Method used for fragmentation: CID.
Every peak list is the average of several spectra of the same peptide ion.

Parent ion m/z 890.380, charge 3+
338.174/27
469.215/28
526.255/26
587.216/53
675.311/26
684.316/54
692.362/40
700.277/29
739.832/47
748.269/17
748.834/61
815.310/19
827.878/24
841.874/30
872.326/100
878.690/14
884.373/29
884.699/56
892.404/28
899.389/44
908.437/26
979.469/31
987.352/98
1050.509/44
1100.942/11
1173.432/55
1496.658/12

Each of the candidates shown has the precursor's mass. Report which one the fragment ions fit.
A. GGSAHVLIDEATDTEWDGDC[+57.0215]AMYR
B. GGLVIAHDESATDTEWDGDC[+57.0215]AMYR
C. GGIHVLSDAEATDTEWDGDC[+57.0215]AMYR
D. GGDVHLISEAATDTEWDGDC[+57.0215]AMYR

D, sequence GGDVHLISEAATDTEWDGDC[+57.0215]AMYR. b and y ion matches: 16 for A, 16 for B, 16 for C and 18 for D.

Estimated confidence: 0.99
What each peak is:
- 872.326: y7+
- 987.352: y8+
- 748.834: b15++
- 884.699: prec-NH3+++
- 1173.432: y9+
- 684.316: b14++
- 587.216: y9++
- 739.832: b15-H2O++
- 899.389: b17++
- 1050.509: b11+
- 692.362: b7+
- 979.469: b10+
- 841.874: b16++
- 884.373: prec-H2O+++
- 700.277: y5+
- 469.215: y3+
- 338.174: y2+
- 908.437: b9+
- 675.311: b14-H2O++
- 815.310: y6+
- 1496.658: b15+
- 1100.942: b21++